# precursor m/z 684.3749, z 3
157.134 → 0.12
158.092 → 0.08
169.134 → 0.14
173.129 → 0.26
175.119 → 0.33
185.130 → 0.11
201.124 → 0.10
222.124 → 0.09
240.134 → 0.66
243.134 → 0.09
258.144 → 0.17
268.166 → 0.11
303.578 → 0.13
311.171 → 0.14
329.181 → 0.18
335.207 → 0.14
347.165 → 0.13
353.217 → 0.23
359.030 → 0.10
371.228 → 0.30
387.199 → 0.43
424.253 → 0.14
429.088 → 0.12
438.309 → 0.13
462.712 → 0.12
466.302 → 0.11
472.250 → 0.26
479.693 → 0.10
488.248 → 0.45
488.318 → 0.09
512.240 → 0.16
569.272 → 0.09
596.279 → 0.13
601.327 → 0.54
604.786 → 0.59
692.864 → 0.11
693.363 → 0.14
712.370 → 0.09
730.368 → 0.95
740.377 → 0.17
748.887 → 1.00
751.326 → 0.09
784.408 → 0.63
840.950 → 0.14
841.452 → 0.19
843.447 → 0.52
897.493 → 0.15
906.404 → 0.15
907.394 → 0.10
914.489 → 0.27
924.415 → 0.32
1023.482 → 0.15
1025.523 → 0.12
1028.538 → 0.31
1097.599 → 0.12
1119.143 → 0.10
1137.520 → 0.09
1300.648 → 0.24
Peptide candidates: {"EKLIAPVAEEETRIPNNK": "90%"}
PTMs: none | Formula: C89H151N25O30 | Theoretical neutral mass: 2050.1059 Da | Bonds covered: 6 of 17 | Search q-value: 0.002 | Source protein: L-lactate dehydrogenase B chain (LDHB, Q5E9B1) | Measured neutral mass: 2050.103 Da
Fragment assignments: 472.250 [y4] | 1300.648 [y11] | 748.887 [y13^2] | 784.408 [y14^2] | 840.950 [y15^2] | 897.493 [y16^2] | 258.144 [b2] | 371.228 [b3] | 740.377 [y13-17^2] | 240.134 [b2-18] | 353.217 [b3-18] | 466.302 [b4-18] | 268.166 [int(APV)] | 841.452 [y15^2 iso1]
Further peaks fit a co-eluting peptide: TVQHQDSQVNALEITPDR (3+), giving 175.119 [y1] | 201.124 [b2] | 329.181 [b3] | 387.199 [y3] | 488.248 [y4] | 601.327 [y5] | 730.368 [y6] | 914.489 [y8] | 924.415 [b8] | 1023.482 [b9] | 1028.538 [y9] | 1137.520 [b10]

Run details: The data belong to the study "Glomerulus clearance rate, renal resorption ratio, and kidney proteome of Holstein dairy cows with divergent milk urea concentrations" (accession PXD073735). Material from Bos taurus was analysed. Conditions of this sample: strain: German Holstein; material: kidney cortex and medulla; medium: total mixed ration, 15% crude protein. Digestion of the proteins employed trypsin. Acquisition instrument: Q Exactive HF.